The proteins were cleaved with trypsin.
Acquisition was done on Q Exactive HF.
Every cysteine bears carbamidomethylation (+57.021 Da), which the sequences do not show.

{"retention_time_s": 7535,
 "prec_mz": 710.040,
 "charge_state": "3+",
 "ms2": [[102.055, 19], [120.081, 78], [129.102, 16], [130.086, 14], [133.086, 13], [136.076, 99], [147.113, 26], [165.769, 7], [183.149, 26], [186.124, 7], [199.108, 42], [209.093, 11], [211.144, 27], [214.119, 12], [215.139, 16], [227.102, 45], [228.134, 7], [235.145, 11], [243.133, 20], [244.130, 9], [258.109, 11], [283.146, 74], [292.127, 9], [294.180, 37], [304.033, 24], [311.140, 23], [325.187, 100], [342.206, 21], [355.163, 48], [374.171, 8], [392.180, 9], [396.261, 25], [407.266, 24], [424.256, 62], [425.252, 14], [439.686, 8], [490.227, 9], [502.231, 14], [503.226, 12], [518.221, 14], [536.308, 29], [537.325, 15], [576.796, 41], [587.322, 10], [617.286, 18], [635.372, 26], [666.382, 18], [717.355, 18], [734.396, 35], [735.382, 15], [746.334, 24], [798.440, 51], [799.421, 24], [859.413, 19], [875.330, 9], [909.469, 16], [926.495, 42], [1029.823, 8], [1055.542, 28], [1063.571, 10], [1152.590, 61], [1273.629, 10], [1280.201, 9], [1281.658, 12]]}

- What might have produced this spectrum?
  #1 FYPLNVLEPEQYVELFK, 0.99

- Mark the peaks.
  m/z 102.06: imm(E)
m/z 120.08: imm(F)
m/z 129.10: y1-H2O
m/z 130.09: y1-NH3
m/z 136.08: imm(Y)
m/z 147.11: y1
m/z 183.15: int(PL-CO)
m/z 186.12: int(NV-CO)
m/z 199.11: int(EP-CO)
m/z 209.09: int(EP-H2O)
m/z 211.14: int(PL)
m/z 214.12: int(NV)
m/z 215.14: int(LE-CO)
m/z 227.10: int(EP)
m/z 228.13: int(LN)
m/z 243.13: int(LE)
m/z 258.11: int(EQ)
m/z 283.15: a2
m/z 292.13: int(QY)
m/z 294.18: y2
m/z 311.14: b2
m/z 325.19: int(PLN)
m/z 355.16: int(PEQ)
m/z 374.17: int(YVE-H2O)
m/z 392.18: int(YVE)
m/z 407.27: y3
m/z 424.26: int(PLNV)
m/z 518.22: int(PEQY)
m/z 536.31: y4
m/z 576.80: y9^2
m/z 635.37: y5
m/z 666.38: int(PLNVLE)
m/z 717.36: b6-NH3
m/z 734.40: b6
m/z 746.33: int(PEQYVE)
m/z 798.44: y6
m/z 909.47: y7-NH3
m/z 926.50: y7
m/z 1055.54: y8
m/z 1152.59: y9
m/z 1281.66: y10

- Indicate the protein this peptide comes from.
  7-alpha-hydroxysteroid dehydrogenase (HCBAA847_1213, A0AAI8MJ46), residues 68 to 84.

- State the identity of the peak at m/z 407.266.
  Peak at m/z 407.266, assigned y3: the last 3 residues (LFK), charge 1+.

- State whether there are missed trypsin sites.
  No missed sites.

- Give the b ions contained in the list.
  b2 and b6.